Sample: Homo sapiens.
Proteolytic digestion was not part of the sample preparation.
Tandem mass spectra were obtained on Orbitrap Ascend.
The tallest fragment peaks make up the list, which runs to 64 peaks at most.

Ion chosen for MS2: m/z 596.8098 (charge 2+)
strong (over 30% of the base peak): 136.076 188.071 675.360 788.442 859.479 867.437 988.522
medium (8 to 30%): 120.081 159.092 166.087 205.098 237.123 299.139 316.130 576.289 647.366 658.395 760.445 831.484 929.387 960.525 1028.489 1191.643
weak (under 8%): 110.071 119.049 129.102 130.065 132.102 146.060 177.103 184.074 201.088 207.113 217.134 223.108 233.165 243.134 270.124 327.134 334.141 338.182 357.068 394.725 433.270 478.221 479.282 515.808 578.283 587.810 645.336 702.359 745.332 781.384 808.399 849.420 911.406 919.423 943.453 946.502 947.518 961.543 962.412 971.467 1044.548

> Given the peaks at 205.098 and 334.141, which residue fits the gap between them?
Spacing 129.043 -> glutamate (E), residue mass 129.043.

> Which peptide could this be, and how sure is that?
RYQQVLAEW - 0.99

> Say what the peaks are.
988.522 is b8 | 859.479 is b7 | 136.076 is imm(Y) | 788.442 is b6 | 675.360 is b5 | 316.130 is y2-H2O | 205.098 is y1 | 576.289 is b4 | 960.525 is a8 | 831.484 is a7 | 647.366 is a5 | 159.092 is imm(W) | 760.445 is a6 | 201.088 is int. AE | 338.182 is b5^2+ | 394.725 is b6^2+ | 587.810 is prec-H2O^2+ | 334.141 is y2
Probably co-isolated: YYPRVEYGF, 2+, precursor 597.29. Ions: 166.087 is y1 | 223.108 is y2 | 327.134 is b2 | 808.399 is b6 | 867.437 is y7 | 971.467 is b7 | 1028.489 is b8